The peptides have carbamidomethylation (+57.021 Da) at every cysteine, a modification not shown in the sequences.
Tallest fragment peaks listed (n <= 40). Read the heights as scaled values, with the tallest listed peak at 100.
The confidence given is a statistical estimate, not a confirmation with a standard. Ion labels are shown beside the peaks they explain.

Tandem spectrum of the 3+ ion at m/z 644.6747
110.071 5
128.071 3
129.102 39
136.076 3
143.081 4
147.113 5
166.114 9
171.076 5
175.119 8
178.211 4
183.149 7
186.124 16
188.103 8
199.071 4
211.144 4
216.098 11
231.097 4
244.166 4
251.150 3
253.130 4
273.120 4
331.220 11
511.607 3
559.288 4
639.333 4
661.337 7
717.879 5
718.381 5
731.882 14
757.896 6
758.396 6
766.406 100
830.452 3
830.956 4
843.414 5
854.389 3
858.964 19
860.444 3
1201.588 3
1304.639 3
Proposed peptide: unknown
Neutral mass: 1931.002 Da

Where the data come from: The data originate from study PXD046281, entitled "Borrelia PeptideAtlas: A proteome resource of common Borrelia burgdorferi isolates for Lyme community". organism=Borreliella burgdorferi. Conditions of this sample: run type: fraction series; strain: B31-5A4; extract: total proteome, high pH reversed-phase fractionation; fraction: fraction 8.